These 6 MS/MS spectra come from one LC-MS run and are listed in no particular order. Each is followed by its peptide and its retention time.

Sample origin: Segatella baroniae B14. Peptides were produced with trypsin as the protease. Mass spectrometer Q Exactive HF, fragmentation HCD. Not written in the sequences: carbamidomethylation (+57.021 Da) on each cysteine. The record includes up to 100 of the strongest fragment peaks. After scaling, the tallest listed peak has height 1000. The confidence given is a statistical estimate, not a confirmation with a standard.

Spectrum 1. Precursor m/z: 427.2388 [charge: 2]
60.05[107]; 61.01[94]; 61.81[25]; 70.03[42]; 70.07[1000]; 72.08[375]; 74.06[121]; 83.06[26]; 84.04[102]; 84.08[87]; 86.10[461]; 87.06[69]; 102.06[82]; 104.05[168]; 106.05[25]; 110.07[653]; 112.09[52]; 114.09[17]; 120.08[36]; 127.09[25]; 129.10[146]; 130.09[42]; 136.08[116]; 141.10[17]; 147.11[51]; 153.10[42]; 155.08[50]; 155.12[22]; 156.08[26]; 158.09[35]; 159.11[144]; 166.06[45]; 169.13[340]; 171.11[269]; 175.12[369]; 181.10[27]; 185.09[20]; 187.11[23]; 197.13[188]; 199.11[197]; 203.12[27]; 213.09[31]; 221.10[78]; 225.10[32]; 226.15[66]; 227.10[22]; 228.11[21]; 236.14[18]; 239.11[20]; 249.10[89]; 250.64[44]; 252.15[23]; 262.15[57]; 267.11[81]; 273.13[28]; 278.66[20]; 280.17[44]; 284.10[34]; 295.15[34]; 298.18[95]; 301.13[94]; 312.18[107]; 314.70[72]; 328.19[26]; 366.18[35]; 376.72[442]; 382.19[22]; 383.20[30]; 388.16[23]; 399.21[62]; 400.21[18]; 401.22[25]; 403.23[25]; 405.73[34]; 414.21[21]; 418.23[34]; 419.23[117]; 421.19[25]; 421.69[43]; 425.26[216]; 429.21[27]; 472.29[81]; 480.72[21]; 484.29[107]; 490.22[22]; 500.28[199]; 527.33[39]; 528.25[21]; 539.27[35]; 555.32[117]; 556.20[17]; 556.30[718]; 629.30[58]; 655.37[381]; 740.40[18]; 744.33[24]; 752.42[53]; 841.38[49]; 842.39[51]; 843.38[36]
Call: TPVMIHR [99%]
Matched peaks: imm. P 70.07, imm. V 72.08, a1 74.06, imm. L/I 86.10, imm. M 104.05, imm. H 110.07, imm. R-NH3 112.09, y1-NH3 158.09, internal PV-CO 169.13, a2 171.11, y1 175.12, b2-H2O 181.10, internal PV 197.13, b2 199.11, y4^2+ 278.66, b3-H2O 280.17, y2-NH3 295.15, b3 298.18, y2 312.18, y5^2+ 328.19, y6^2+ 376.72, p-H2O^2+ 418.23, y3 425.26, b4 429.21, y4-NH3 539.27, y4 556.30, y5 655.37, y6 752.42
Looks chimeric with: LYHSSNMSVEHPDTEHSR [z=5] - y2 262.15, y3 399.21, b3 414.21, y4 528.25, y5 629.30, y6 744.33, y7 841.38
RT (min): 32.5

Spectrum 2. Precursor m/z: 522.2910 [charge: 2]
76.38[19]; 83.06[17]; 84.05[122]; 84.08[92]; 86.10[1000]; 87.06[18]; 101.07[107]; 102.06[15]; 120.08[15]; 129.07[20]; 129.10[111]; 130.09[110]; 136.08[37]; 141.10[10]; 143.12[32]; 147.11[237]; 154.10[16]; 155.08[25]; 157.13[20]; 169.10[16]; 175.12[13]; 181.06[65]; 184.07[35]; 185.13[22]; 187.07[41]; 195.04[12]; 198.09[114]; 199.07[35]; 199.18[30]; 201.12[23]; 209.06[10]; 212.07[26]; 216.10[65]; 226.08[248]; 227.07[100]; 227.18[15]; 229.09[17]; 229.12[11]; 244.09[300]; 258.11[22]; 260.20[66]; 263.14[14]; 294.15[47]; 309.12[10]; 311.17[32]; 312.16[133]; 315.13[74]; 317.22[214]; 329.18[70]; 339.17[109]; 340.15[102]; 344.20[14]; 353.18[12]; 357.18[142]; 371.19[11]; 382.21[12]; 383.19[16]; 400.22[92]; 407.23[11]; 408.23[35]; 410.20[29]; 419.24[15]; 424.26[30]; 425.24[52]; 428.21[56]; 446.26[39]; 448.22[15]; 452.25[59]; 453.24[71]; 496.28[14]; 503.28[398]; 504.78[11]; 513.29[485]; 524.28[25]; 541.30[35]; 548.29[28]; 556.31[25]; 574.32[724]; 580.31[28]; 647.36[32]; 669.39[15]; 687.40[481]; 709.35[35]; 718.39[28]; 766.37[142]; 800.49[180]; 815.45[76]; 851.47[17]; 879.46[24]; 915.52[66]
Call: QDILAGEGIK [99%]
Matched peaks: imm. E-H2O 84.05, imm. K-NH3 84.08, imm. L/I 86.10, a1 101.07, imm. E 102.06, internal AG 129.07, y1-H2O 129.10, y1-NH3 130.09, y1 147.11, internal LA-CO 157.13, internal LA 185.13, internal GE 187.07, internal IL-CO 199.18, internal DI-CO 201.12, a2 216.10, b2-H2O 226.08, b2-NH3 227.07, internal IL 227.18, internal DI 229.12, b2 244.09, internal AGE 258.11, y2 260.20, internal AGEG 315.13, y3 317.22, a3 329.18, b3-H2O 339.17, b3-NH3 340.15, y7^2+ 344.20, b3 357.18, internal LAGE 371.19, y4 446.26, b4-H2O 452.25, b4-NH3 453.24, y5 503.28, p-H2O^2+ 513.29, b5 541.30, y6-H2O 556.31, y6 574.32, b6-H2O 580.31, y7-H2O 669.39, y7 687.40, b7-H2O 709.35, b8-H2O 766.37, y8 800.49, b9-H2O 879.46, y9 915.52
Looks chimeric with: NNPAVELMR [z=2] - y1 175.12, b2 229.09, y3 419.24, y4 548.29, y5 647.36, y6 718.39, y7 815.45
RT (min): 51.3

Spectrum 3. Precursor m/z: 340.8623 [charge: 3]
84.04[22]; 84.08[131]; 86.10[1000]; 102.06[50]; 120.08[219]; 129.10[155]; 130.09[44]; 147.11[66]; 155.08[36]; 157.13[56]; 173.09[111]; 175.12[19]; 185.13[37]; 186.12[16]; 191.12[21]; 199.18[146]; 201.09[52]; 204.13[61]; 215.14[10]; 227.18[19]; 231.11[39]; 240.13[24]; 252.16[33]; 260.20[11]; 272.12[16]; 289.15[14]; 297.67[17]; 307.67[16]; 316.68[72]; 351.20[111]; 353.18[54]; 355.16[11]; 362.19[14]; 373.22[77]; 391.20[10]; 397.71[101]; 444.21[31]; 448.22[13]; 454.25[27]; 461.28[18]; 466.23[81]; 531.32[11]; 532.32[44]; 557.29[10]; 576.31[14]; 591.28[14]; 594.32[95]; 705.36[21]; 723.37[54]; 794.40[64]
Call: IIAEKDFGK [99%]
Matched peaks: imm. E-H2O 84.04, imm. K-NH3 84.08, imm. L/I 86.10, imm. E 102.06, imm. F 120.08, y1-H2O 129.10, y1-NH3 130.09, y1 147.11, internal IA-CO 157.13, internal AE-CO 173.09, internal IA 185.13, y2-H2O 186.12, a2 199.18, internal AE 201.09, y2 204.13, b2 227.18, y5-NH3^2+ 289.15, y5^2+ 297.67, y3 351.20, y6-H2O^2+ 353.18, y6^2+ 362.19, internal KDF 391.20, y7^2+ 397.71, internal AEKD 444.21, y4-H2O 448.22, y8^2+ 454.25, y4 466.23, y5-H2O 576.31, y5 594.32, y6-H2O 705.36, y6 723.37, y7 794.40
RT (min): 37.3

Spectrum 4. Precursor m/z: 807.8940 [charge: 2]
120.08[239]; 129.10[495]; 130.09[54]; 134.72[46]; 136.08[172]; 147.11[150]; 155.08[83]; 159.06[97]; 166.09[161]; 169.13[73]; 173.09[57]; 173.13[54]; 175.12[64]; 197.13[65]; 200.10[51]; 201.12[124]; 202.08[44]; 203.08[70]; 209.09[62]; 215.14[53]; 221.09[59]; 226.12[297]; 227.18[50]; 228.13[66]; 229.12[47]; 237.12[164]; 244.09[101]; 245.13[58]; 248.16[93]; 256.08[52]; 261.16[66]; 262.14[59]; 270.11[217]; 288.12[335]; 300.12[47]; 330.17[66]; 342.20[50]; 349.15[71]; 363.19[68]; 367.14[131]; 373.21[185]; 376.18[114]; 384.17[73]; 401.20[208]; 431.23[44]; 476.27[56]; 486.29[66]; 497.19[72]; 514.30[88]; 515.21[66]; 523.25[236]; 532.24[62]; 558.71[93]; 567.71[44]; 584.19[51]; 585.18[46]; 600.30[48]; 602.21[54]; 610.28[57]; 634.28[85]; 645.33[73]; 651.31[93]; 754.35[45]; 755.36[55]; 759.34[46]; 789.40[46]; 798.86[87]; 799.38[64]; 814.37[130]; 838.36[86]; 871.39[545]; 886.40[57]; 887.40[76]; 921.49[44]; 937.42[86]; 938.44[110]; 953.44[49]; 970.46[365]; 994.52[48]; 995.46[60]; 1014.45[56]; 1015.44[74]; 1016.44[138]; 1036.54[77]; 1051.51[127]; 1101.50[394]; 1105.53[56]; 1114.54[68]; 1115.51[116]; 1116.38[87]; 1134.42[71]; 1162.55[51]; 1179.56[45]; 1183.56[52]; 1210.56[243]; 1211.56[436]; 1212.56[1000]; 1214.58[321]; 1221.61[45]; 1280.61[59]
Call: ATDILMVGYQFNDK [99%]
Matched peaks: imm. F 120.08, y1-H2O 129.10, y1-NH3 130.09, imm. Y 136.08, y1 147.11, b2-H2O 155.08, b2 173.09, y2 262.14, b3-H2O 270.11, b3 288.12, internal TDI 330.17, internal DIL 342.20, internal GYQ 349.15, a4 373.21, y3 376.18, b4 401.20, y4 523.25, y5-NH3 634.28, b6 645.33, y5 651.31, p-NH3^2+ 799.38, y6 814.37, y7 871.39, y8-NH3 953.44, y8 970.46, y9 1101.50, y10 1214.58
RT (min): 71.2

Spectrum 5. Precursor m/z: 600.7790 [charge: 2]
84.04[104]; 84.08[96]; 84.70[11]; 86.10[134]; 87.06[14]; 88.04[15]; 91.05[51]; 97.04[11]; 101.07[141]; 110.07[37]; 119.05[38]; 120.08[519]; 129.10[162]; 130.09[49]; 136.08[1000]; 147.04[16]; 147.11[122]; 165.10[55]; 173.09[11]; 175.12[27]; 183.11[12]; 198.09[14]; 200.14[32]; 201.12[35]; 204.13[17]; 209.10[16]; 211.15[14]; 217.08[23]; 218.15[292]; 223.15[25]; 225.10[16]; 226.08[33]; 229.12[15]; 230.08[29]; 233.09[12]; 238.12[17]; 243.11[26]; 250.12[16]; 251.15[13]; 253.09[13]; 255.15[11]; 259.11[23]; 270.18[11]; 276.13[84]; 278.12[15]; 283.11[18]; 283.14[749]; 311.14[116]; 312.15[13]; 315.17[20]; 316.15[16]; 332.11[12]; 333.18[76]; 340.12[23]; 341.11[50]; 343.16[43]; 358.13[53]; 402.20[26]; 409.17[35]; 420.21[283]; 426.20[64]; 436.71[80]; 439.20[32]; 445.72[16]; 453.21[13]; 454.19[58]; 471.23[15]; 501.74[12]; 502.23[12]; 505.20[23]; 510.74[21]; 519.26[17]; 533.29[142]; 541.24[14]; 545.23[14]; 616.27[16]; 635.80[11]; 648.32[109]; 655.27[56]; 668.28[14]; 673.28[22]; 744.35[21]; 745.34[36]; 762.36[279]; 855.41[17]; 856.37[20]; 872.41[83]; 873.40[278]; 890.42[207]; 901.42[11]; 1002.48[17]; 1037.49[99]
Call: YFQNDISDAK [99%]
Matched peaks: imm. Q-NH3 84.04, imm. K-NH3 84.08, imm. L/I 86.10, imm. N 87.06, imm. D 88.04, imm. Q 101.07, imm. F 120.08, y1-H2O 129.10, y1-NH3 130.09, imm. Y 136.08, y1 147.11, y2-H2O 200.14, y2-NH3 201.12, y2 218.15, internal DI 229.12, internal ND 230.08, internal QN 243.11, internal FQ 276.13, a2 283.14, b2 311.14, y3-H2O 315.17, y3-NH3 316.15, y3 333.18, internal NDI 343.16, internal QND 358.13, y4-H2O 402.20, y4 420.21, y8-H2O^2+ 436.71, b3 439.20, y9-NH3^2+ 510.74, y5 533.29, y6 648.32, y7-H2O 744.35, y7-NH3 745.34, y7 762.36, y8-H2O 872.41, y8-NH3 873.40, y8 890.42, y9 1037.49
RT (min): 43.0

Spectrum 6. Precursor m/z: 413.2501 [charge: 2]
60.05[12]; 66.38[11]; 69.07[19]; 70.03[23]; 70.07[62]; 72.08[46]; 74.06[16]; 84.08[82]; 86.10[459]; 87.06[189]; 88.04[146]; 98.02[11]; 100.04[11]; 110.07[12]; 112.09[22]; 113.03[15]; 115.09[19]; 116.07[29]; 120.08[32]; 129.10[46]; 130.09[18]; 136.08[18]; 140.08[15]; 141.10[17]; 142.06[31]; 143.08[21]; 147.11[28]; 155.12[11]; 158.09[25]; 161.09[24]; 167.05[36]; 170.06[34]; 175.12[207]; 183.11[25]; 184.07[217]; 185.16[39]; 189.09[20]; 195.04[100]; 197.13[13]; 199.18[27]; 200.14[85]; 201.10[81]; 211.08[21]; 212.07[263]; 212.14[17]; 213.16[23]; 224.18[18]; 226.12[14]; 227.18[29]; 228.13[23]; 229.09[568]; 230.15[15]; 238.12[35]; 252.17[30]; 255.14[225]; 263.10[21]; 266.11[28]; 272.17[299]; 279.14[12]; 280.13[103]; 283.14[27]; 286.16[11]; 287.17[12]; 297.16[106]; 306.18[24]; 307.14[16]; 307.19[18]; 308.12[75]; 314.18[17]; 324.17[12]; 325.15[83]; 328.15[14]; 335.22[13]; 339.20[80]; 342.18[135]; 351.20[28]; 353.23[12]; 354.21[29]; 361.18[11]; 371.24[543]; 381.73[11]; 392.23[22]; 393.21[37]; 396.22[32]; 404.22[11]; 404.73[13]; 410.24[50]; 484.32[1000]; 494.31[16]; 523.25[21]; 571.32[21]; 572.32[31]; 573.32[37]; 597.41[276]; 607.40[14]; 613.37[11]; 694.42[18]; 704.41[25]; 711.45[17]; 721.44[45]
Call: NNIIVPR [99%]
Matched peaks: imm. P 70.07, imm. V 72.08, imm. L/I 86.10, a1 87.06, imm. R-NH3 112.09, y1-NH3 158.09, y1 175.12, internal IV-CO 185.16, internal VP 197.13, internal II-CO 199.18, internal NI-CO 200.14, a2 201.10, b2-H2O 211.08, b2-NH3 212.07, internal IV 213.16, internal II 227.18, internal NI 228.13, b2 229.09, y2-NH3 255.14, y2 272.17, a3 314.18, b3-H2O 324.17, b3-NH3 325.15, b3 342.18, y3-H2O 353.23, y3-NH3 354.21, y3 371.24, y4 484.32, y5 597.41, y6-NH3 694.42, y6 711.45
RT (min): 41.5